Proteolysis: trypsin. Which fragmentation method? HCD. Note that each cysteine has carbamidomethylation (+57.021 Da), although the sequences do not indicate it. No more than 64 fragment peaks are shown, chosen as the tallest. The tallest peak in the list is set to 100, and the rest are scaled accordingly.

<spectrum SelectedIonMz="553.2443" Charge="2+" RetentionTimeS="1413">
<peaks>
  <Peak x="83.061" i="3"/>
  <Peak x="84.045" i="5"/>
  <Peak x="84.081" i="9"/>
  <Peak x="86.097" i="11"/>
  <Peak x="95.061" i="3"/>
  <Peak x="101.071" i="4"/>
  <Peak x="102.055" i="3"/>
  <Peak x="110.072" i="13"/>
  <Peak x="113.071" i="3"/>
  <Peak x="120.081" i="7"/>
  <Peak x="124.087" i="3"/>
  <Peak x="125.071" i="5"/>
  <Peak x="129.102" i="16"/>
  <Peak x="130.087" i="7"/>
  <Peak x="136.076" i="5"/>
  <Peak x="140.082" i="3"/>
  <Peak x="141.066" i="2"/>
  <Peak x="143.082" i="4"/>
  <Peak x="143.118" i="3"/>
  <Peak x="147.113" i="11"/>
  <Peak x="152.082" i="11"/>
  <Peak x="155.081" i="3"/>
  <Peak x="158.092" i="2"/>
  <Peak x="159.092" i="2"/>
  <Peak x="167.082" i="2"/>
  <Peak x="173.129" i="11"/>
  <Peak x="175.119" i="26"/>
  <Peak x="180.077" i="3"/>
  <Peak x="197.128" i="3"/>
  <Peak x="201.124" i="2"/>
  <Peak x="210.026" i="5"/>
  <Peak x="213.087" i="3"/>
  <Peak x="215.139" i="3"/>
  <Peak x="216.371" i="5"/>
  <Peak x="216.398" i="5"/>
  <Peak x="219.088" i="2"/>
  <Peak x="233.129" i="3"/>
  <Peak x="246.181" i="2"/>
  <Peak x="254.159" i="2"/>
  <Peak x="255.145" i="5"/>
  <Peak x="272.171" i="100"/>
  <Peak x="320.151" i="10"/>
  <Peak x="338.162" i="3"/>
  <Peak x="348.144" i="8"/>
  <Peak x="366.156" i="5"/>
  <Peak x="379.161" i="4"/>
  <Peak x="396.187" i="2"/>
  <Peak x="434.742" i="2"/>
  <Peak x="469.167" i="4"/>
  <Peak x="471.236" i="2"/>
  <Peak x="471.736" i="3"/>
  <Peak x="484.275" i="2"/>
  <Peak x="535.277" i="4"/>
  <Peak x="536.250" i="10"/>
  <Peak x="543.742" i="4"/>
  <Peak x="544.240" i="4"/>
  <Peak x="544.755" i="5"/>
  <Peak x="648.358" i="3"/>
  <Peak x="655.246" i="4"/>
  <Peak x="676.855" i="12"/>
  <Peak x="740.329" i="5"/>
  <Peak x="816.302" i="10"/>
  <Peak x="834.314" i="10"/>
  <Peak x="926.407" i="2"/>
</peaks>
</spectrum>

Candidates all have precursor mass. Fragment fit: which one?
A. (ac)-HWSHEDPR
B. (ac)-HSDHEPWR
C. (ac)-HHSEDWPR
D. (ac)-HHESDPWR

(A)

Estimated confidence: 90%
Assignments:
84.045 imm(E-H2O)
102.055 imm(E)
110.072 imm(H)
152.082 a1
158.092 y1-NH3
159.092 imm(W)
175.119 y1
180.077 b1
213.087 DP internal
254.159 y2-H2O
255.145 y2-NH3
272.171 y2
338.162 a2
348.144 b2-H2O
366.156 b2
469.167 SHED internal
544.240 parent-H2O(2+)
740.329 y6
816.302 b6-H2O
834.314 b6
926.407 y7